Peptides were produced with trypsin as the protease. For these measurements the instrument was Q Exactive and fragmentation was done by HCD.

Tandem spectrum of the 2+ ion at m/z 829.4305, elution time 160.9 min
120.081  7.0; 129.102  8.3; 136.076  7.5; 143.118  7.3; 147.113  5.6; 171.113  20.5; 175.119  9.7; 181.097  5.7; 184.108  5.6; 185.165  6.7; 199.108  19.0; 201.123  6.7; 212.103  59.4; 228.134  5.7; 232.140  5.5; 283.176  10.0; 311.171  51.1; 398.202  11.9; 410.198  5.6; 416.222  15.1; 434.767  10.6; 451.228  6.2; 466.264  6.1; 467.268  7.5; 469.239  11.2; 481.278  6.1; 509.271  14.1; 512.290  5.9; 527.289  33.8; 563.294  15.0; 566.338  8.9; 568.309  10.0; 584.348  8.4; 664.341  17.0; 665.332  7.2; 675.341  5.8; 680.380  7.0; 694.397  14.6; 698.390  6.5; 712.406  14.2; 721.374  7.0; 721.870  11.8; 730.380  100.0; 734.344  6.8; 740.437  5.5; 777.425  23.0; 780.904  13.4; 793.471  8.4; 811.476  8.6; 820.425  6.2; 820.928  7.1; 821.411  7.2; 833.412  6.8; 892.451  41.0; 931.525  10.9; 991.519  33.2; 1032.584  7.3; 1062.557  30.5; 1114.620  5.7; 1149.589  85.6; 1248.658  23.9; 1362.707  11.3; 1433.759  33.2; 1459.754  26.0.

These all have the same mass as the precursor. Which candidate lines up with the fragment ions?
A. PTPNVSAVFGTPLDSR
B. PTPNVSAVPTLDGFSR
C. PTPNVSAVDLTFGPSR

C

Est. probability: 0.99
Assignments: 120.08 [Imm-F], 171.11 [a2], 175.12 [y1], 181.10 [b2-H2O], 184.11 [internal PN-CO], 199.11 [b2], 212.10 [internal PN], 311.17 [internal PNV], 398.20 [internal PNVS], 416.22 [y4], 469.24 [internal PNVSA], 481.28 [a5], 509.27 [b5], 563.29 [y5], 568.31 [internal PNVSAV], 664.34 [y6], 721.37 [y14-H2O^2], 721.87 [y14-NH3^2], 730.38 [y14^2], 777.43 [y7], 780.90 [y15^2], 820.43 [prec-H2O^2], 820.93 [prec-H2O^2 M+1], 892.45 [y8], 991.52 [y9], 1062.56 [y10], 1149.59 [y11], 1248.66 [y12], 1362.71 [y13], 1459.75 [y14]